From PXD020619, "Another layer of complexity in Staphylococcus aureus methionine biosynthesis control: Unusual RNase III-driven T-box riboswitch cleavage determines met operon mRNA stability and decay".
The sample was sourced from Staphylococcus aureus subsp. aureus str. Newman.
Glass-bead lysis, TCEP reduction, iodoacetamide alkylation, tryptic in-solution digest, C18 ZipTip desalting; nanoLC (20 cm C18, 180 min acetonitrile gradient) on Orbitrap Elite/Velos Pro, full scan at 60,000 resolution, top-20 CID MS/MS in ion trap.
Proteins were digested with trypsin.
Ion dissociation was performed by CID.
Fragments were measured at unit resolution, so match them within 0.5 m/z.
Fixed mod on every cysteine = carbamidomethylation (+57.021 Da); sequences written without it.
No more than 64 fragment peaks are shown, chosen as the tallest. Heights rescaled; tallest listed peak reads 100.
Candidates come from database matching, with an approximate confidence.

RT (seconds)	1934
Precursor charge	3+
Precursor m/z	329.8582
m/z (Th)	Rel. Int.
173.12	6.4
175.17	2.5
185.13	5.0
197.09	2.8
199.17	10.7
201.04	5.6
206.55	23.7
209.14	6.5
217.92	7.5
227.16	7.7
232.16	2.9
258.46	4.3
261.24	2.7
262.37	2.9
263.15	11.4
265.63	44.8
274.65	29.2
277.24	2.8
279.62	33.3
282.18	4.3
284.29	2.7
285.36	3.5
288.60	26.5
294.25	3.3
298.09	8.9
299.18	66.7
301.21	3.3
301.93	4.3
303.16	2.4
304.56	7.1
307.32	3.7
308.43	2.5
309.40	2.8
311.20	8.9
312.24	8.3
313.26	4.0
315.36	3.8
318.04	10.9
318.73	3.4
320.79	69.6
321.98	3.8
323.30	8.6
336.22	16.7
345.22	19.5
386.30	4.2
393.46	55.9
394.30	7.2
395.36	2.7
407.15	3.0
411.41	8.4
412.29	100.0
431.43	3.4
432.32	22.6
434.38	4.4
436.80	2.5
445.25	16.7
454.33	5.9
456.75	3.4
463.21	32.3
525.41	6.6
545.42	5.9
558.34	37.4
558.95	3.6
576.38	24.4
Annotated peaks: 185.13 -> y1+ +R[+10.0083], 299.18 -> y2+ +N, 412.29 -> y3+ +L, 525.41 -> y4+ +L, 263.15 -> y4++, 463.21 -> b4+, 576.38 -> b5+ +L, 288.60 -> b5++, 345.22 -> b6++ +L, 445.25 -> b4-H2O+, 393.46 -> b7-H2O++, 336.22 -> a3+ or b6-H2O++
Interpretation: EHPVLLNR[+10.0083] [0.99]
Mods: a heavy SILAC label on R8; Formula: C37[13C]6H72N10[15N]4O12; Theoretical neutral mass: 986.5537 Da; Error: -0.9 ppm; Share of listed intensity explained: 44%; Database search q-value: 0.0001; Neutral mass: 986.553 Da; Order taken from the database: E1-V4